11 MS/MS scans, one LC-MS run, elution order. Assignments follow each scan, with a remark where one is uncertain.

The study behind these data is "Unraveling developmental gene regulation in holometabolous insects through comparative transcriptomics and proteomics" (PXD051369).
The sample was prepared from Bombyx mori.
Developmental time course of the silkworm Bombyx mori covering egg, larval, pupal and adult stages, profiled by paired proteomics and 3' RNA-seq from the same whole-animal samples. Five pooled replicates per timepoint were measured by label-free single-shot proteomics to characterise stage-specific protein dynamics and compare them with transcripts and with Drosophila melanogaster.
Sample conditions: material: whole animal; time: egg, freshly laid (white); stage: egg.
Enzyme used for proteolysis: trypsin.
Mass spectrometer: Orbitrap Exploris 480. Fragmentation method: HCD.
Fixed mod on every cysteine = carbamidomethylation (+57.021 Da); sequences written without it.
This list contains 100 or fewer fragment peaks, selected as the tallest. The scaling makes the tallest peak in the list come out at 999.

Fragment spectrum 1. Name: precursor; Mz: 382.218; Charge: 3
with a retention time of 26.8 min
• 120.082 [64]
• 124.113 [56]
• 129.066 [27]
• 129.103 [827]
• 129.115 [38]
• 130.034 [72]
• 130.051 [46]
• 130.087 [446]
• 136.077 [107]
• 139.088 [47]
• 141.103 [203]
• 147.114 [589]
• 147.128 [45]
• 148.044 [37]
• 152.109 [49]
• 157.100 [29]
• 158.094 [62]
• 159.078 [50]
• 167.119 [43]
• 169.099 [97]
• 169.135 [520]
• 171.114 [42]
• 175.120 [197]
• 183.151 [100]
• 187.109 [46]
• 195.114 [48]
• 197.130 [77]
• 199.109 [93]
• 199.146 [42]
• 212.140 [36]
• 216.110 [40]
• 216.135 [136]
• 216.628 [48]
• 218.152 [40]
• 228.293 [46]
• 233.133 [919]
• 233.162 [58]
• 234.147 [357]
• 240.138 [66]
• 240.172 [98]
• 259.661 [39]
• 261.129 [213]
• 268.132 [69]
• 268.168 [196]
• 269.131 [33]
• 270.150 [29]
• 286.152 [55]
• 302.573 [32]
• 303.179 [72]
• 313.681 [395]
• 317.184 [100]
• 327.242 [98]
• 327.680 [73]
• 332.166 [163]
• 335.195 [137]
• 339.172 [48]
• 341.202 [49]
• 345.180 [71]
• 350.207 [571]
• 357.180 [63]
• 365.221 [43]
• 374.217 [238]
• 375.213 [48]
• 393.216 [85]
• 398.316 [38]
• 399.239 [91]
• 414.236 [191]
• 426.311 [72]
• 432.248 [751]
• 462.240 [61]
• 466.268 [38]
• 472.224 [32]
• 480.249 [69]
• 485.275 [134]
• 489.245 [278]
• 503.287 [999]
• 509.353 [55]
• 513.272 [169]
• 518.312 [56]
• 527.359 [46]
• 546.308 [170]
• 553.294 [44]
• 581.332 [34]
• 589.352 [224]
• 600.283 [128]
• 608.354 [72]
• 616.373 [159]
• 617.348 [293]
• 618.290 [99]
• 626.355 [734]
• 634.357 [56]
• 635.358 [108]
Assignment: KVVVTEDAQR
Confidence: 90%
Peaks accounted for: R immonium (129.115); y1-17 (158.094); y1 (175.120); y2-17 (286.152); y2 (303.179); b3 (327.242); y3 (374.217); a4 (398.316); b4 (426.311); y4-17 (472.224); y4 (489.245); b5-18 (509.353); b5 (527.359); y5-18 (600.283); y5 (618.290)
Further peaks fit a co-eluting peptide: M(+15.99)IAPTSK, 2+, precursor 382.21. Ions: y1 (147.114); y2 (234.147); b2 (261.129); b3 (332.166); y3 (335.195); y4 (432.248); y5 (503.287); y6 (616.373)

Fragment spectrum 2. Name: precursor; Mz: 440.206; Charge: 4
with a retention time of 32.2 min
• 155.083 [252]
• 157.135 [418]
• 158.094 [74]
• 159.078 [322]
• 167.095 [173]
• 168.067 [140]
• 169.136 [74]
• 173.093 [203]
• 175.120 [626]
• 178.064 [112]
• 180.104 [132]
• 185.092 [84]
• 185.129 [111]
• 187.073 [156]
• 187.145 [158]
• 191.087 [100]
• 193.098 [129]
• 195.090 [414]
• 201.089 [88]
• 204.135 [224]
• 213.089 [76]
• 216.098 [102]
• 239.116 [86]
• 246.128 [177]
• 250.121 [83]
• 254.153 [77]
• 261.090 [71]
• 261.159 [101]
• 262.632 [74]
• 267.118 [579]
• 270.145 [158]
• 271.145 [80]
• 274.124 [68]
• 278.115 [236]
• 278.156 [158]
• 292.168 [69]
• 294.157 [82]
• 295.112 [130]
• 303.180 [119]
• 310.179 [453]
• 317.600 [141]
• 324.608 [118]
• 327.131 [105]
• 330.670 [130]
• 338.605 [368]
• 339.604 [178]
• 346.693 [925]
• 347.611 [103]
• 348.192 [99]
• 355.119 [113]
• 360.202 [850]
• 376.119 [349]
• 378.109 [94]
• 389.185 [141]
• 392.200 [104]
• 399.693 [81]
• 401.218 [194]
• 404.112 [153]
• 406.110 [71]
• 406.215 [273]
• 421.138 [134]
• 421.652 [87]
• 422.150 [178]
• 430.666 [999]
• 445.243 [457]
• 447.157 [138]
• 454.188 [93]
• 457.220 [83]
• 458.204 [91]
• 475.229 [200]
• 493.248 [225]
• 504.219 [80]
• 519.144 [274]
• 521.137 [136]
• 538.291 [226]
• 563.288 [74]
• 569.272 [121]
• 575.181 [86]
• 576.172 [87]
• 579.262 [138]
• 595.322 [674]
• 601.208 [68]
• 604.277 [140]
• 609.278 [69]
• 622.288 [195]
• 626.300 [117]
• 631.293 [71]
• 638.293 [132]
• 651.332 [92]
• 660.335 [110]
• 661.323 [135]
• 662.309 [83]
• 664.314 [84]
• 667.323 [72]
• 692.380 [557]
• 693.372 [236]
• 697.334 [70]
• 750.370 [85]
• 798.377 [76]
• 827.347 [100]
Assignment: VGHCIYETHTDPSGGK
Confidence: 90%
Peaks accounted for: y2 (204.135); y3 (261.159); b3 (294.157); y4 (348.192); y8(2+) (399.693); y5 (445.243); b4 (454.188); y7 (661.323); y8 (798.377)
Further peaks fit a co-eluting peptide: KYNYGAETNMK, 3+, precursor 440.21. Ions: y2 (278.156); b2 (292.168); y3 (392.200); y4 (493.248); b4 (569.272); y5 (622.288); b5 (626.300); b6 (697.334)

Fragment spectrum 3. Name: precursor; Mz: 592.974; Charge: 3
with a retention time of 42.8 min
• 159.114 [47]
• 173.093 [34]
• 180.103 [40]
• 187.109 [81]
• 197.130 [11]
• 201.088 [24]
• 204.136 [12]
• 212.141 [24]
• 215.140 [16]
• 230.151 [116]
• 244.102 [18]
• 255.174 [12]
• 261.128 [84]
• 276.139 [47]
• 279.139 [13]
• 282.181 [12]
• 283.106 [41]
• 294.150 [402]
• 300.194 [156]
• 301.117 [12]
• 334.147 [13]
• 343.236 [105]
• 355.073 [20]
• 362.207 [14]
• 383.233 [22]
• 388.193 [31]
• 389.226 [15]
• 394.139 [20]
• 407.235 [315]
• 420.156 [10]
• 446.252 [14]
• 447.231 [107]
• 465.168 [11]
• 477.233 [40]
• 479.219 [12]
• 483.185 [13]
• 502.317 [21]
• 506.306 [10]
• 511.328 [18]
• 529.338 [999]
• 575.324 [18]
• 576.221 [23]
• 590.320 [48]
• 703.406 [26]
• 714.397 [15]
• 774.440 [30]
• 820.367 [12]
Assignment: AETTSTVHVHPHLYGK
Confidence: 60%
Peaks accounted for: a2 (173.093); y2-17 (187.109); b2 (201.088); y2 (204.136); y6 (714.397)

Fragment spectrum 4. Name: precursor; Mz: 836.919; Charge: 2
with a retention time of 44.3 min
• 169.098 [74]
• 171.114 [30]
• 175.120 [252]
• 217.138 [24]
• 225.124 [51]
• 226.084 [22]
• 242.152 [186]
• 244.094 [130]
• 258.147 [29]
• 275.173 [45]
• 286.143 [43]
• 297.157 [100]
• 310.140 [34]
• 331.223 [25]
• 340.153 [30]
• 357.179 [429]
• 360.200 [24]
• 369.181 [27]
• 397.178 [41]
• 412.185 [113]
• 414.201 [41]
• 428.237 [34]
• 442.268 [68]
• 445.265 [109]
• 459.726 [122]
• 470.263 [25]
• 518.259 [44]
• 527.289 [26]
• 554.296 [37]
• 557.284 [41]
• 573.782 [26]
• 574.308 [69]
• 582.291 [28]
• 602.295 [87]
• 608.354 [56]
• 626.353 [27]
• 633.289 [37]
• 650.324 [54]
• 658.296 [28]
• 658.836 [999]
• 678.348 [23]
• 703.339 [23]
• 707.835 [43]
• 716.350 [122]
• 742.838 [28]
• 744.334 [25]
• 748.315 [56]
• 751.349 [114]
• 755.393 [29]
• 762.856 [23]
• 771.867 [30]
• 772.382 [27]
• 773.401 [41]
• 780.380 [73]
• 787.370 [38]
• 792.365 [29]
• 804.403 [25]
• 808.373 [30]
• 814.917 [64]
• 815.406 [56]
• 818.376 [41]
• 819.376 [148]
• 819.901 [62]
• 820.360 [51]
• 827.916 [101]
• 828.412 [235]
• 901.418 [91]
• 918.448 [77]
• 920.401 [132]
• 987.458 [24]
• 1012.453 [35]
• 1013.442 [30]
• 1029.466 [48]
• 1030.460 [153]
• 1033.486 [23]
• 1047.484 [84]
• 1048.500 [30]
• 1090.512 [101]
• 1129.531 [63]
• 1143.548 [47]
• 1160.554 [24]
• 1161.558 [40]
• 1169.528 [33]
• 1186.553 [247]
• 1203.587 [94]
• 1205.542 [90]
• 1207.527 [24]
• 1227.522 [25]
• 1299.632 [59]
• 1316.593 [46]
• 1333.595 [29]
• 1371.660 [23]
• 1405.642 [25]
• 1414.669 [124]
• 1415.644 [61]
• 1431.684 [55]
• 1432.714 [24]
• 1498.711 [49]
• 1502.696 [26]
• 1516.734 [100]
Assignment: LQDIGVENTEENRR
Confidence: 99%
Peaks accounted for: internal-IG (171.114); y1 (175.120); b2-17 (225.124); b2 (242.152); internal-QD (244.094); internal-DIG (286.143); y2 (331.223); b3-17 (340.153); b3 (357.179); internal-QDIG (414.201); y3-17 (428.237); a4 (442.268); y3 (445.265); y7(2+) (459.726); b4 (470.263); b5 (527.289); y4-17 (557.284); y9(2+) (573.782); y4 (574.308); y10(2+) (602.295); b6 (626.353); y11-17(2+) (650.324); y11(2+) (658.836); y12-17(2+) (707.835); y12(2+) (716.350); b7 (755.393); y13-17(2+) (771.867); y13(2+) (780.380); y6-17 (787.370); y6 (804.403); precursor-18(2+) (827.916); precursor-17(2+) (828.412); y7-17 (901.418); y7 (918.448); y8-18 (1029.466); y8-17 (1030.460); y8 (1047.484); y9-17 (1129.531); y10-17 (1186.553); y10 (1203.587); y11-17 (1299.632); y12-17 (1414.669); y12 (1431.684); b13 (1498.711)

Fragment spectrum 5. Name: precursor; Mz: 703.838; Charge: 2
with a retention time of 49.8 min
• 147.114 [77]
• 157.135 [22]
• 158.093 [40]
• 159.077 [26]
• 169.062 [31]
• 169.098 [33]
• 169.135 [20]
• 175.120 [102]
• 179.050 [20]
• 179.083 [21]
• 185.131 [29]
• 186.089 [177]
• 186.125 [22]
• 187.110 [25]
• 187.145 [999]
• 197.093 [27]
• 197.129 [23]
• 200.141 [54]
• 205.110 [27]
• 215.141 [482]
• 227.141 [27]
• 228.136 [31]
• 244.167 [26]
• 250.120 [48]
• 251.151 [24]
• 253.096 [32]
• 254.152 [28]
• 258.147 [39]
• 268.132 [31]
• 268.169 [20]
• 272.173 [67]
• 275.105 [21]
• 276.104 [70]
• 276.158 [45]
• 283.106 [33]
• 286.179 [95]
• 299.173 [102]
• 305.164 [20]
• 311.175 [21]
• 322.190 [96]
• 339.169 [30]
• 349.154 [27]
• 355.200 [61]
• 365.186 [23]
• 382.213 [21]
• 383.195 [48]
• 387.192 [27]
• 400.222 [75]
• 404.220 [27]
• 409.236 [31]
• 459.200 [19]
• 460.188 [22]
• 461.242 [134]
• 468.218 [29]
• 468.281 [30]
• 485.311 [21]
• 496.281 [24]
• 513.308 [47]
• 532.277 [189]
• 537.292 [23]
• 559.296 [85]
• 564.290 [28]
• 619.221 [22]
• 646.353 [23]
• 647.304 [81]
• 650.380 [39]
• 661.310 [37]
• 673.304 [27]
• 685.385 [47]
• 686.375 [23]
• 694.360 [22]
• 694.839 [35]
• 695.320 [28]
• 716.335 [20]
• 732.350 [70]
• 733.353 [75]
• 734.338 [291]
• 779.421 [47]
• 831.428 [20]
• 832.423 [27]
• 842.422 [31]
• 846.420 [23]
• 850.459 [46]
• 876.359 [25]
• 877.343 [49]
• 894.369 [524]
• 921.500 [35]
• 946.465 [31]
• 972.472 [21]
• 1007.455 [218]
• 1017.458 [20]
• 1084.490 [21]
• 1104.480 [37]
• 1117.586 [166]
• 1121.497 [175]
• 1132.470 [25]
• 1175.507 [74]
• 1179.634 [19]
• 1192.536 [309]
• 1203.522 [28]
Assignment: TLANLCSDAGQEK
Confidence: 99%
Peaks accounted for: y1 (147.114); internal-LA-28 (157.135); internal-AN-28 (158.093); internal-LA (185.131); internal-AN (186.089); a2 (187.145); b2-18 (197.129); internal-NL-28 (200.141); b2 (215.141); internal-NL (228.136); y2-18 (258.147); b3-18 (268.169); y2 (276.158); b3 (286.179); internal-LAN (299.173); b4-18 (382.213); b4-17 (383.195); y3-17 (387.192); b4 (400.222); y3 (404.220); y4 (461.242); a5 (485.311); b5-17 (496.281); b5 (513.308); y5 (532.277); y6 (647.304); precursor-18(2+) (694.839); precursor-17(2+) (695.320); y7 (734.338); y8-18 (876.359); y8-17 (877.343); y8 (894.369); y9 (1007.455); y10-17 (1104.480); y10 (1121.497); y11-17 (1175.507); y11 (1192.536)

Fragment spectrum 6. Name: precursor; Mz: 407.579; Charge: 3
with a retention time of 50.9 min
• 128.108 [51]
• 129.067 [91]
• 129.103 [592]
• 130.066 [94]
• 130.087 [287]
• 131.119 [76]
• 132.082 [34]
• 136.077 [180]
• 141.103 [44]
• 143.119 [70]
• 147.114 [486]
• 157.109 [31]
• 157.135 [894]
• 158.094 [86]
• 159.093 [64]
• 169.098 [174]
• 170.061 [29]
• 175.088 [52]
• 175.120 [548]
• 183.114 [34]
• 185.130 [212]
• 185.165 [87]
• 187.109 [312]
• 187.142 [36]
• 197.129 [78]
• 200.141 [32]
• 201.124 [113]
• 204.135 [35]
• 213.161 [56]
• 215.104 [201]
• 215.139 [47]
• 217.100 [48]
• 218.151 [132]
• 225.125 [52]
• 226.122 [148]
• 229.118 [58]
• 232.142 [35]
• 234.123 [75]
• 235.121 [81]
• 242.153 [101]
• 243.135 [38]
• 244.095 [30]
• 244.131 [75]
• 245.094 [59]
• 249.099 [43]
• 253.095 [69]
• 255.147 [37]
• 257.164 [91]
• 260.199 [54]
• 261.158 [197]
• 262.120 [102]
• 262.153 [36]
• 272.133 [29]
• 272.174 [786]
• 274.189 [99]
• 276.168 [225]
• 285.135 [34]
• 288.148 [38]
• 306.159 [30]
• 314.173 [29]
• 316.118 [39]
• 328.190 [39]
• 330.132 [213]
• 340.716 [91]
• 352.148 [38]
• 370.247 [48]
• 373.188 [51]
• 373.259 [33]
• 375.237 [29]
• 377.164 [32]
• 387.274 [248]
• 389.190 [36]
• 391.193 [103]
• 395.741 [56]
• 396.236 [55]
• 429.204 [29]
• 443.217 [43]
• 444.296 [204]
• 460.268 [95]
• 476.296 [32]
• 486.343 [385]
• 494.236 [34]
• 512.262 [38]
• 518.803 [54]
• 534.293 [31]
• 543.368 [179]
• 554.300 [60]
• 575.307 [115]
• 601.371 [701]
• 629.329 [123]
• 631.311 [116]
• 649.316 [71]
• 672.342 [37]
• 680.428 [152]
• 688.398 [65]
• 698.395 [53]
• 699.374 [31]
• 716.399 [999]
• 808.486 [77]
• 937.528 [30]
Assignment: ALVEQHVAVVR
Confidence: 99%
Peaks accounted for: y1-18 (157.109); a2 (157.135); y1-17 (158.094); y1 (175.120); b2 (185.130); y2-17 (257.164); y2 (274.189); y6(2+) (340.716); y3 (373.259); y7-17(2+) (396.236); y4 (444.296); internal-VEQH (494.236); y9(2+) (518.803); y5 (543.368); y6 (680.428); y7 (808.486); y8 (937.528)
Further peaks fit a co-eluting peptide: VDDVLVR, 2+, precursor 408.24. Ions: b2 (215.104); b3 (330.132); y3 (387.274); b4 (429.204); y4 (486.343); y5 (601.371); y6 (716.399)

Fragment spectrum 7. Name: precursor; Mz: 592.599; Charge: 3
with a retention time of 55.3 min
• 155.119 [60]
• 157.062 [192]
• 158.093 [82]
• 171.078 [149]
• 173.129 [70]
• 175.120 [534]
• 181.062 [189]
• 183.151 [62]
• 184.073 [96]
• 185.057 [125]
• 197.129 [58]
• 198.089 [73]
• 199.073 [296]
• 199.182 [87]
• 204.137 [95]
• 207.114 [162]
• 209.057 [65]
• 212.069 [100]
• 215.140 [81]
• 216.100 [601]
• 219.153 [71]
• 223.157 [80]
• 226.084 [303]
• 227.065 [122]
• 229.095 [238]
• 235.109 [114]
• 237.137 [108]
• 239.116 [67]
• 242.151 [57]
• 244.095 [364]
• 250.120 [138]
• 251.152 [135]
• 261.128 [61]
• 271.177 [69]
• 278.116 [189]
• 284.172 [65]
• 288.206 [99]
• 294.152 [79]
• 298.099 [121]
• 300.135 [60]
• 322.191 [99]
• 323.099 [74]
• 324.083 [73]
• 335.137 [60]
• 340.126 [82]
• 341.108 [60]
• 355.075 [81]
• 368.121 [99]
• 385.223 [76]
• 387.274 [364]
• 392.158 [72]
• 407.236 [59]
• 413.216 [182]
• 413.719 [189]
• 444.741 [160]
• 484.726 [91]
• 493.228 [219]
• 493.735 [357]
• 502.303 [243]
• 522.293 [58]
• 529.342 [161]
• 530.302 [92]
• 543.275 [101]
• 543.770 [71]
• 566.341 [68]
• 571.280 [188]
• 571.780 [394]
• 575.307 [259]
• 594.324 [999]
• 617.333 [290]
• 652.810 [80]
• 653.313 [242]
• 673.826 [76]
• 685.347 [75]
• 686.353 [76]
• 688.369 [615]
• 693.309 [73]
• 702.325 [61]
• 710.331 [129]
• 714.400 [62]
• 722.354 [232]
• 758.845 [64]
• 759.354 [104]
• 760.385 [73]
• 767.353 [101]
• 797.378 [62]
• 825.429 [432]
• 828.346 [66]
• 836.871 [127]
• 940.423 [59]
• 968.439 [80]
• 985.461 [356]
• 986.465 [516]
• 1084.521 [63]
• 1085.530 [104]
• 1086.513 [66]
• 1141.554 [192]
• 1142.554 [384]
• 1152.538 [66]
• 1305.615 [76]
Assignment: NENNYGVCHADDVLR
Confidence: 99%
Peaks accounted for: y1-17 (158.093); y1 (175.120); a2 (216.100); b2-18 (226.084); b2-17 (227.065); b2 (244.095); y2-17 (271.177); y2 (288.206); internal-NYG (335.137); b3-18 (340.126); y3 (387.274); internal-NNY (392.158); y7(2+) (413.216); y7(2+) M+1 (413.719); y8-17(2+) (484.726); y4 (502.303); y10(2+) (571.280); y5 (617.333); y11(2+) (652.810); y6 (688.369); y7 (825.429); y8-17 (968.439); y8 (985.461); y9 (1084.521); y10 (1141.554)

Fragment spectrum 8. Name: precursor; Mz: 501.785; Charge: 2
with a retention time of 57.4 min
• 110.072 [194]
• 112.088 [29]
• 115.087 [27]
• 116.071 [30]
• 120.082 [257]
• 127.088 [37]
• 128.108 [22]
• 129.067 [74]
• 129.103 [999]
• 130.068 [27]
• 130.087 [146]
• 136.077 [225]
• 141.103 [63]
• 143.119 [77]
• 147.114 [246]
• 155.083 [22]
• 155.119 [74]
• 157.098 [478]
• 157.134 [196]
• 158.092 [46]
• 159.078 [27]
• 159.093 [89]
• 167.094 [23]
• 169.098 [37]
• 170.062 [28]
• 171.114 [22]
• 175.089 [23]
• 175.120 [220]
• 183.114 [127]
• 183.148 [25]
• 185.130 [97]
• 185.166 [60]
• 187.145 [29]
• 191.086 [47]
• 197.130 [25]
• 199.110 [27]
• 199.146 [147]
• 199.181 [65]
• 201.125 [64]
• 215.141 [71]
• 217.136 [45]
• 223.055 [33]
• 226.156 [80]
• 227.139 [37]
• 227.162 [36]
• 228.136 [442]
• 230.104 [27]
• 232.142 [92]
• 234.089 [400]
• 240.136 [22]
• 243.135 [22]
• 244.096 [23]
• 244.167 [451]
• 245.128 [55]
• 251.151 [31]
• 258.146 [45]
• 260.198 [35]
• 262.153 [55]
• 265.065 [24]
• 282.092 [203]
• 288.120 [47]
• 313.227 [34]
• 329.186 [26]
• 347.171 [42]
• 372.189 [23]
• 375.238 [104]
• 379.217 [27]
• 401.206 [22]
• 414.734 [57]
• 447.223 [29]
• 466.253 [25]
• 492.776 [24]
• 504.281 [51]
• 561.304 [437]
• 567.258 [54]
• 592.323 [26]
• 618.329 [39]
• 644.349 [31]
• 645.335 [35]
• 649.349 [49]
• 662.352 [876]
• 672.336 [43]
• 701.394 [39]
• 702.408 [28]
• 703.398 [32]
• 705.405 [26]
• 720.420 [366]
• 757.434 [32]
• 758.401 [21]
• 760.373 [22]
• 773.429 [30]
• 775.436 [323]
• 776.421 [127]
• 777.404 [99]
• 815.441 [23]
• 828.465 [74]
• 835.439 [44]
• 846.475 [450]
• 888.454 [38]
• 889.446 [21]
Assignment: GVALTGEISR
Confidence: 99%
Peaks accounted for: R-17 immonium (112.088); a2 (129.103); internal-VA-28 (143.119); b2 (157.098); internal-AL-28 (157.134); y1-17 (158.092); internal-TG (159.078); internal-VA (171.114); y1 (175.120); internal-IS-18 (183.114); internal-AL (185.130); internal-LT-28 (187.145); internal-LT-18 (197.130); internal-IS (201.125); internal-LT (215.141); b3 (228.136); internal-EI (243.135); y2-17 (245.128); y2 (262.153); internal-TGE (288.120); y3 (375.238); y7-18(2+) (379.217); internal-LTGE (401.206); y8-18(2+) (414.734); precursor-18(2+) (492.776); y4 (504.281); y5 (561.304); y6 (662.352); y7-18 (757.434); y7 (775.436); y8-18 (828.465); y8 (846.475)

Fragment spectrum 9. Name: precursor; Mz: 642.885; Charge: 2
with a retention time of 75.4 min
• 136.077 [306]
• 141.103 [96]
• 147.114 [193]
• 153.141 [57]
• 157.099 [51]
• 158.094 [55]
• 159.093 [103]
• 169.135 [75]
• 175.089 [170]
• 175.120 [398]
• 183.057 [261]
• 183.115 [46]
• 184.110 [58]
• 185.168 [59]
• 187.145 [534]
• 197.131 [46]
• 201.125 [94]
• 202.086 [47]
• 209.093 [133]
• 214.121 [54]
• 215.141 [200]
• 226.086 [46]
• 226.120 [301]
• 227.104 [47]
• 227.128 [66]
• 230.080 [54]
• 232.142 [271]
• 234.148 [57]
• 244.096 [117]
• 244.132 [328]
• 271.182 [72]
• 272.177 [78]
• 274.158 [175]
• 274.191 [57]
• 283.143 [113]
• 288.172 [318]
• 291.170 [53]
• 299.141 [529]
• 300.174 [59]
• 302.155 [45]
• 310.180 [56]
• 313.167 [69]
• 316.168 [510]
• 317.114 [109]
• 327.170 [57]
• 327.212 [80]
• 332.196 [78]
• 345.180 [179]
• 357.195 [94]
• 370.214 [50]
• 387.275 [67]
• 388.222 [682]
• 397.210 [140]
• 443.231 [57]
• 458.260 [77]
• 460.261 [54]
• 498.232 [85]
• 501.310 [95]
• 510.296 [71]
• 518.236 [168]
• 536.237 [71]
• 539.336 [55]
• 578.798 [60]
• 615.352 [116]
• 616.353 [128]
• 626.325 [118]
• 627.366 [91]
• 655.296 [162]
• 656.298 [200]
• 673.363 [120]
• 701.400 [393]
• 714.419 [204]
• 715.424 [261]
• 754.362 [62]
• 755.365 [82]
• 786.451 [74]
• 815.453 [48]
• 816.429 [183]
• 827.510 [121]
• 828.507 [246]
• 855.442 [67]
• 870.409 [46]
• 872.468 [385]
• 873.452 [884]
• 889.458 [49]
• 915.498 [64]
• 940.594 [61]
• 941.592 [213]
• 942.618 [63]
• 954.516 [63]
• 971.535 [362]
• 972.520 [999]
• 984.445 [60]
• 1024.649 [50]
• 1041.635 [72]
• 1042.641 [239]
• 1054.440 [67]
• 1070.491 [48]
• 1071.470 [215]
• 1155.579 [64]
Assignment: DKTLIVNLPGSK
Confidence: 99%
Peaks accounted for: y1 (147.114); b2-18 (226.120); b2-17 (227.104); y2 (234.148); b2 (244.132); y3 (291.170); b3-18 (327.170); b3 (345.180); y4-18 (370.214); y4 (388.222); b4 (458.260); y5 (501.310); y6 (615.352); y7 (714.419); y8 (827.510); y9 (940.594); y10 (1041.635)

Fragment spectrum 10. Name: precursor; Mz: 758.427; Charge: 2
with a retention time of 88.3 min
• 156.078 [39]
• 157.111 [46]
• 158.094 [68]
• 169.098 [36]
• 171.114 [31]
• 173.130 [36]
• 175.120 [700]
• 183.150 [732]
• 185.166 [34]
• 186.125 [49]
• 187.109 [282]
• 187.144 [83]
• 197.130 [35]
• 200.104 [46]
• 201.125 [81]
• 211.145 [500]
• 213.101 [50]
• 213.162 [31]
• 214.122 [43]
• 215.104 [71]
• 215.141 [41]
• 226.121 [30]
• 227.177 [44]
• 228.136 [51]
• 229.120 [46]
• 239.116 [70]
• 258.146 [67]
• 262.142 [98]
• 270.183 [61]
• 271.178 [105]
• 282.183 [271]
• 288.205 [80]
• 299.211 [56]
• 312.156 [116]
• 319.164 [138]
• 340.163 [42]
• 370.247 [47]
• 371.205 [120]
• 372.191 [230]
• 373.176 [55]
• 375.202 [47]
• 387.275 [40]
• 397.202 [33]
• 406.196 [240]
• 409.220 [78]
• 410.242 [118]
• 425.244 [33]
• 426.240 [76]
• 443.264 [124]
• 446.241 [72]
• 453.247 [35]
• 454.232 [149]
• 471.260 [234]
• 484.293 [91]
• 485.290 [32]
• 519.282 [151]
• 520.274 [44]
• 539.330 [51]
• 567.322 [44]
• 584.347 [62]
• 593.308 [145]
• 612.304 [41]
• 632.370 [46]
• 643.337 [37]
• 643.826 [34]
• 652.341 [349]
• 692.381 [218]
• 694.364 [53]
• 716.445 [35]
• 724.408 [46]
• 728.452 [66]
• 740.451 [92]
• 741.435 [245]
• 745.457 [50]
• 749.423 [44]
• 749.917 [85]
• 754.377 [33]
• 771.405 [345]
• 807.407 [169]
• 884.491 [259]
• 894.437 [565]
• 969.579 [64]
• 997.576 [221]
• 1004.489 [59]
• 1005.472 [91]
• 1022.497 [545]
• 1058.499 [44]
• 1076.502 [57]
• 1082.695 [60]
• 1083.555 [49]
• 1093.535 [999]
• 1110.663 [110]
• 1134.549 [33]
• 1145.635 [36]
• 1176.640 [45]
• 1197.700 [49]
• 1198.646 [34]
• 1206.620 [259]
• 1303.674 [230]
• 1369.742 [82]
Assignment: RVDITADIILSGDK
Confidence: 99%
Peaks accounted for: y2 (262.142); y3 (319.164); b3 (371.205); y4 (406.196); b4 (484.293); y5 (519.282); y6 (632.370); y7 (745.457); precursor-18(2+) (749.423); precursor-17(2+) (749.917); b7-17 (754.377); b7 (771.405); b8 (884.491); a9 (969.579); b9 (997.576); b10 (1110.663); b11 (1197.700); b13 (1369.742)
Further peaks fit a co-eluting peptide: DVPLAQSDVFAAER, 2+, precursor 759.39. Ions: y1 (175.120); b2 (215.104); b3 (312.156); y3 (375.202); b4 (425.244); y4 (446.241); y5 (593.308); y6 (692.381); y7 (807.407); y8 (894.437); y9 (1022.497); y10 (1093.535); y11 (1206.620); y12 (1303.674)

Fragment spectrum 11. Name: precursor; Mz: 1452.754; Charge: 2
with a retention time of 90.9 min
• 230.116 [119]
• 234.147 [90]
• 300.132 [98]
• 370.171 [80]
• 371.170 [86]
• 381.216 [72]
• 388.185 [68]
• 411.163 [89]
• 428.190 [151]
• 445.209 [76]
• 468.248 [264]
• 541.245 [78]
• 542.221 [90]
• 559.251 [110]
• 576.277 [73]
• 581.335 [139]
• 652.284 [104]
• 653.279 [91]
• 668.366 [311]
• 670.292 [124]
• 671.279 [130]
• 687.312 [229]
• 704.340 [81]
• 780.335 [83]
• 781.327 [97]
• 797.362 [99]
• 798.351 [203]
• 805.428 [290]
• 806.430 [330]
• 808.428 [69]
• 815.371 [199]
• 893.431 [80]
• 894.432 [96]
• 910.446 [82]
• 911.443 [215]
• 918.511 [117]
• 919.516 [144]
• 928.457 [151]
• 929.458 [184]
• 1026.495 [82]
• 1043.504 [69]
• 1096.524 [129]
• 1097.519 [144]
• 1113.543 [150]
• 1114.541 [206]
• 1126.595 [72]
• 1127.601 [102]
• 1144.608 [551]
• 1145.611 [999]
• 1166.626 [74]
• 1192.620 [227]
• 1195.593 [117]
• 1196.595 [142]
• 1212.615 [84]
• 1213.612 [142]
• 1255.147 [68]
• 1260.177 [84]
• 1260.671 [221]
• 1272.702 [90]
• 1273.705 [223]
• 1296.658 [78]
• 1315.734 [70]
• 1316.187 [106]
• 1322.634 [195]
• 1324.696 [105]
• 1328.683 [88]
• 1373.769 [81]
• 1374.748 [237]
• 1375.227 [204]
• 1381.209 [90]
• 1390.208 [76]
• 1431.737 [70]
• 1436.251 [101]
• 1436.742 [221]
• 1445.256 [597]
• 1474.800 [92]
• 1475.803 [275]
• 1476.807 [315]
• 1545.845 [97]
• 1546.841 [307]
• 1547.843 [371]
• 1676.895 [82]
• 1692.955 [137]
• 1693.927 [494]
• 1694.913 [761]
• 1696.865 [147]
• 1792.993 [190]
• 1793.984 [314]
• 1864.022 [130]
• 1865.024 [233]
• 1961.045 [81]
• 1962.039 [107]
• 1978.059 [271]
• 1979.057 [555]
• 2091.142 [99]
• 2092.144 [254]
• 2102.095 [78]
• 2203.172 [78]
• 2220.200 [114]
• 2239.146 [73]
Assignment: SATQGNQQINAVFATTKPEIHSLSFSK
Confidence: 99%
Peaks accounted for: y2 (234.147); internal-QGN (300.132); b4-18 (370.171); internal-NQQ (371.170); y3 (381.216); b4 (388.185); internal-QGNQ (428.190); b5 (445.209); y4 (468.248); b6-18 (541.245); b6-17 (542.221); b6 (559.251); y5 (581.335); y6 (668.366); b7 (687.312); b8-18 (797.362); b8-17 (798.351); y7 (805.428); b8 (815.371); b9-18 (910.446); y8 (918.511); b9 (928.457); b11 (1113.543); b11 M+1 (1114.541); y10-18 (1126.595); y10 (1144.608); b12 (1212.615); y11 (1272.702); y13 (1474.800); y14 (1545.845)